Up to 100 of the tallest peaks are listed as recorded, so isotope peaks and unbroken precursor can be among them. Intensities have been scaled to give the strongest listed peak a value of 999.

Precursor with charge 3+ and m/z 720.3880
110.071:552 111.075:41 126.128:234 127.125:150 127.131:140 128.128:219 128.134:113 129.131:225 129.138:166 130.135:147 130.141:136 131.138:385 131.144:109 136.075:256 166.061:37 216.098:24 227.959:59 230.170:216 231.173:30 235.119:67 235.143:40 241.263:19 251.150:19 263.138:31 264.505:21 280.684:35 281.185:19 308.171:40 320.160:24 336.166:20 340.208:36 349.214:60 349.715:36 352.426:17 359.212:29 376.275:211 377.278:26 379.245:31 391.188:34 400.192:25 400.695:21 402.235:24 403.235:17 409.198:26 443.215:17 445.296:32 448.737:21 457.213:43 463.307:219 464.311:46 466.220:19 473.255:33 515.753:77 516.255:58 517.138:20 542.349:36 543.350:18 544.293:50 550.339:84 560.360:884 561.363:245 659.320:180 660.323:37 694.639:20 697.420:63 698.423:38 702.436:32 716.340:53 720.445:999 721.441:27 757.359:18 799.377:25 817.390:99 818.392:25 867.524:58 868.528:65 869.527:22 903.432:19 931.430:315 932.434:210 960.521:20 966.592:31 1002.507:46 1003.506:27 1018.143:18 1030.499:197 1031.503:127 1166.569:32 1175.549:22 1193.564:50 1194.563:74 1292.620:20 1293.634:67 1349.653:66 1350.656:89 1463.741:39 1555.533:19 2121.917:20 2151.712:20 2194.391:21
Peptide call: [+229.1629]-ENAN[+0.9840]GTNVYVGIHPSK[+229.1629]
Estimated probability: 99%
Modifications: a TMT 6/10/11-plex tag on the N-terminus, deamidation on N4 and a TMT 6/10/11-plex tag on K16; Molecular formula: C89[13C]8H153N23[15N]2O30; Monoisotopic mass: 2158.1424 Da; Intensity explained: 77%; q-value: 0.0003; Taxon: Drosophila melanogaster; Residues the ladder does not order: none
Annotated peaks: 110.071 (imm(H)); 111.075 (imm(H) M+1); 126.128 (reporter ion); 127.125 (reporter ion); 127.131 (reporter ion); 128.128 (reporter ion); 128.134 (reporter ion); 129.131 (reporter ion); 129.138 (reporter ion); 130.135 (reporter ion); 130.141 (reporter ion); 131.138 (reporter ion); 131.144 (reporter ion); 136.075 (imm(Y)); 216.098 (TN internal); 230.170 (whole tag); 231.173 (whole tag M+1); 235.119 (HP internal); 235.143 (VY-CO internal); 251.150 (IH internal); 263.138 (VY internal); 280.684 (y3²⁺); 281.185 (y3²⁺ M+1); 308.171 (GIH internal); 320.160 (YVG internal); 340.208 (y4-H2O²⁺); 349.214 (y4²⁺); 349.715 (y4²⁺ M+1); 359.212 (b1); 376.275 (y1); 377.278 (y1 M+1); 445.296 (y2-H2O); 463.307 (y2); 464.311 (y2 M+1); 473.255 (b2); 542.349 (y3-H2O); 543.350 (y3-H2O M+1); 544.293 (b3); 560.360 (y3); 561.363 (y3 M+1); 659.320 (b4); 660.323 (b4 M+1); 697.420 (y4); 698.423 (y4 M+1); 716.340 (b5); 799.377 (b6-H2O); 817.390 (b6); 818.392 (b6 M+1); 867.524 (y6); 868.528 (y6 M+1); 869.527 (y6 M+2); 903.432 (a7); 931.430 (b7); 932.434 (b7 M+1); 966.592 (y7); 1002.507 (a8); 1003.506 (a8 M+1); 1030.499 (b8); 1031.503 (b8 M+1); 1175.549 (b9-H2O); 1193.564 (b9); 1292.620 (b10); 1349.653 (b11); 1350.656 (b11 M+1)

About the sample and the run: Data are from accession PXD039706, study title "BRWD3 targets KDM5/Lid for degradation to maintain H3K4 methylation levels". Organism(s): Drosophila melanogaster. Recorded for this sample: material: embryos; time: 18-24 h after egg laying; extract: anti-HA immunoprecipitation; mixed conditions: BRWD3-HA IP and Oregon-R control IP, 3 replicates each. Proteolysis: trypsin. Instrument: Orbitrap Fusion, HCD.